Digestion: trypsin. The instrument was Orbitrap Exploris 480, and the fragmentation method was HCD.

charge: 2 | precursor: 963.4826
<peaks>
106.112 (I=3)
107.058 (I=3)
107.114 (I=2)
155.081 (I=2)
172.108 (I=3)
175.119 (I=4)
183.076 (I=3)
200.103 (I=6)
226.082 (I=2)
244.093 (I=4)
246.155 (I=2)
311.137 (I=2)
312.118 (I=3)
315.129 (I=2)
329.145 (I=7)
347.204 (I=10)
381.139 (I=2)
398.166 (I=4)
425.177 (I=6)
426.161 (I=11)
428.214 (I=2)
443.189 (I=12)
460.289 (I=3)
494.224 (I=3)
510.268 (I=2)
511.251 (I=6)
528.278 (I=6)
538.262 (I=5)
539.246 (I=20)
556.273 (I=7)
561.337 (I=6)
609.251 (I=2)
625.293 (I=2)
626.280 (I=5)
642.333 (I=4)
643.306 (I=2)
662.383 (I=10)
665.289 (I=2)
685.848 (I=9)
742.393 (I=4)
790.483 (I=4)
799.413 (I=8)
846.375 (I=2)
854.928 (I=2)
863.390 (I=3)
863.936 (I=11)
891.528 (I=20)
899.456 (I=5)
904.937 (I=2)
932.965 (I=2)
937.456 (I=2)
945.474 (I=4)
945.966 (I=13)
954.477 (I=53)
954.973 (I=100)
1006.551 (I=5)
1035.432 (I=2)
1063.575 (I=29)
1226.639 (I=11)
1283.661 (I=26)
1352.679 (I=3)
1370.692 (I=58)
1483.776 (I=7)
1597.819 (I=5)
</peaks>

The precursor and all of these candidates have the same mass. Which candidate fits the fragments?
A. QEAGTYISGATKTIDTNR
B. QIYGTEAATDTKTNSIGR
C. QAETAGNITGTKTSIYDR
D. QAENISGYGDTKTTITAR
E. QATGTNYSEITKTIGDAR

It's D: QAENISGYGDTKTTITAR. Matched b and y ions per candidate: 6 for A, 2 for B, 7 for C, 28 for D and 5 for E.

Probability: 99%
Annotation: prec-NH3(2+) 954.973; y13 1370.692; prec-H2O(2+) 954.477; y10 1063.575; y12 1283.661; b5-NH3 539.246; y8 891.528; b4 443.189; y16(2+) 863.936; b4-NH3 426.161; y11 1226.639; y6 662.383; y3 347.204; y13(2+) 685.848; y15(2+) 799.413; b3 329.145; y14 1483.776; b5 556.273; b2 200.103; y5 561.337; a5 528.278; b4-H2O 425.177; b5-H2O 538.262; y15 1597.819; y17(2+) 899.456; y9 1006.551; b6-NH3 626.280; y7 790.483; y1 175.119; y14(2+) 742.393; int EN 244.093; y12(2+) 642.333; y4 460.289; b3-NH3 312.118; b8 863.390; a2 172.108; y13-H2O 1352.679; b2-NH3 183.076; b6-H2O 625.293; b6 643.306; y16-H2O(2+) 854.928; int AENI 428.214; y2 246.155; int AEN 315.129; b10 1035.432; int EN-H2O 226.082; b3-H2O 311.137